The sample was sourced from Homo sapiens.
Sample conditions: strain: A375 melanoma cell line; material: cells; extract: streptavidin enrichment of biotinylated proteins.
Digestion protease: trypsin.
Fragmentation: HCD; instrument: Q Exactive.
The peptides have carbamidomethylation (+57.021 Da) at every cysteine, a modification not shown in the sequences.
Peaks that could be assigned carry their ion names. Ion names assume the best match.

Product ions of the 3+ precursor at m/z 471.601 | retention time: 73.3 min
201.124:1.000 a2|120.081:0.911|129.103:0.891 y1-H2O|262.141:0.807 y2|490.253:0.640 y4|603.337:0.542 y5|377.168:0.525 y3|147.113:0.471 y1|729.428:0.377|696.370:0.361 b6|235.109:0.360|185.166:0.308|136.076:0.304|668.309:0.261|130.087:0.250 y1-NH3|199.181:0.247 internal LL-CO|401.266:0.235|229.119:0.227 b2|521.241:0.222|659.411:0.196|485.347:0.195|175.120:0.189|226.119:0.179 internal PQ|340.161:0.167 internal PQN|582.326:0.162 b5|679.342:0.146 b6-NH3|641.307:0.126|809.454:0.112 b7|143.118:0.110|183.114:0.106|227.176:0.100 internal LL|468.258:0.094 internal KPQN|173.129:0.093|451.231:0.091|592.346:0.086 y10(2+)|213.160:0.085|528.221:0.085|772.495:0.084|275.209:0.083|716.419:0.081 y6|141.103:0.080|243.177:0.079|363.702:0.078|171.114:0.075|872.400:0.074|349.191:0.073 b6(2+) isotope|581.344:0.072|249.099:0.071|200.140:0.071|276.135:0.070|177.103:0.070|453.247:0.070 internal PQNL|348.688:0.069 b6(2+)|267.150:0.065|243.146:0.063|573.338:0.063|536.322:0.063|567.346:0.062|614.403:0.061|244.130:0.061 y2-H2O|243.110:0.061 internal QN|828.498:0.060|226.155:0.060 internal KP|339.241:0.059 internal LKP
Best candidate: DLKPQNLLIDDK at M+1 (confidence 90%)
Elemental formula: C62H106N16O21 | Calculated mass: 1410.7718 Da | Backbone bonds with an ion: 8 of 11 | Residues whose order the peaks leave open: D1-L2, K3-Q5
Likely co-fragmented peptide: DFQHLISSPLKK/3 at m/z 471.60, with 275.209: y2; 485.347: y4; 528.221: b4; 641.307: b5; 659.411: y6; 772.495: y7